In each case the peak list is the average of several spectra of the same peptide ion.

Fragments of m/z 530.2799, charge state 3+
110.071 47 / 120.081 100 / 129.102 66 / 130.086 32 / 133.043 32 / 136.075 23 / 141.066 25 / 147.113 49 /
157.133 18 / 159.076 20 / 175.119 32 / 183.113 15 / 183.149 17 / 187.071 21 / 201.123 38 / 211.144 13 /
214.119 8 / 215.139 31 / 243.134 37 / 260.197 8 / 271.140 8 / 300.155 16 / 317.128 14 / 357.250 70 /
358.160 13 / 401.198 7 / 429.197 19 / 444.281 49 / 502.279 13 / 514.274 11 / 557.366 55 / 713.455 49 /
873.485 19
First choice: ADIEVSTC(+57.02)GVISPLK 99%
Modifications: carbamidomethylation on C8
Formula: C68H117N17O24S
Calculated mass: 1587.8178 Da
Share of listed intensity explained: 71%
Explained peaks:
357.250 y3+
129.102 y1-H2O+
557.366 y5+
147.113 y1+
444.281 y4+
713.455 y7+
201.123 internal IS
243.134 internal IE
130.086 y1-NH3+
133.043 Imm-C(cam)
215.139 internal IE-CO
187.071 b2+
159.076 a2+
873.485 y8+
429.197 b4+
183.149 internal PL-CO
300.155 b3+
183.113 internal IS-H2O
317.128 internal C(+57.02)GV
358.160 internal DIE
211.144 internal PL
260.197 y2+
401.198 a4+

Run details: Sample organism: Escherichia coli. Spectra were acquired by HCD fragmentation.